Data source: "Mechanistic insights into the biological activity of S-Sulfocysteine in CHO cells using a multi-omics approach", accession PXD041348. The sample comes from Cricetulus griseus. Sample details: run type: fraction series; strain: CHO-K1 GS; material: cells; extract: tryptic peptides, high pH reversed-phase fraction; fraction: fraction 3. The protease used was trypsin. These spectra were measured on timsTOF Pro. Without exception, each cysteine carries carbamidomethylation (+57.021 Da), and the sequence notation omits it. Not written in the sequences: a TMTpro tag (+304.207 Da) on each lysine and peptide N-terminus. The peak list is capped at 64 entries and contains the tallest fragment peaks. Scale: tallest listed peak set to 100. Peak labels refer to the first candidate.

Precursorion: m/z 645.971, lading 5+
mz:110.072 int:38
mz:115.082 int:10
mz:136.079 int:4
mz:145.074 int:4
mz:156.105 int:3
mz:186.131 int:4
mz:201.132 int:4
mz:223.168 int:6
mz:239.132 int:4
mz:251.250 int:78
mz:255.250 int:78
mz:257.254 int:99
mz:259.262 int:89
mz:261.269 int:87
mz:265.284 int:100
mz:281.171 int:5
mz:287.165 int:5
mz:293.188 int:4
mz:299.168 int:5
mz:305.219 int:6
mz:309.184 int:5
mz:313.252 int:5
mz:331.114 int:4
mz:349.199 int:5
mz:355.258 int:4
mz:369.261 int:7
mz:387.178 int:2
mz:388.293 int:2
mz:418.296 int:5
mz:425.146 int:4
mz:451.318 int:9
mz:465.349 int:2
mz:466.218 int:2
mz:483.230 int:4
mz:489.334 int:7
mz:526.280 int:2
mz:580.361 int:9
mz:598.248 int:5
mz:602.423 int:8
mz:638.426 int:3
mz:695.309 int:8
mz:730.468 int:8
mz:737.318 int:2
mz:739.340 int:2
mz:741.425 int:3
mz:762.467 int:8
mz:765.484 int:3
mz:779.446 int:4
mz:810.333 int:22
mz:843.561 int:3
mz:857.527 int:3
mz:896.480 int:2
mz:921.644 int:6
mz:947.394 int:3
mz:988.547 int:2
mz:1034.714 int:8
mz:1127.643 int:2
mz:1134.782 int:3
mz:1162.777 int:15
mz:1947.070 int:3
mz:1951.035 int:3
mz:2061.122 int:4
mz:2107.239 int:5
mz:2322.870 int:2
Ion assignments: 451.32 is y1, 580.36 is y2, 779.45 is y4, 369.26 is b1²⁺, 921.64 is b3, 1034.71 is b4, 1162.78 is b5, 638.43 is b6²⁺, 2107.24 is b13, 741.43 is b14³⁺, 1134.78 is a5, 110.07 is imm(H)
Suggested sequence: KLALQLHPDRNPDDPQAQEK
Conf.: very likely, 90%
Mods: only the fixed ones | Explained intensity: 13% | Bonds covered: 10 of 19 | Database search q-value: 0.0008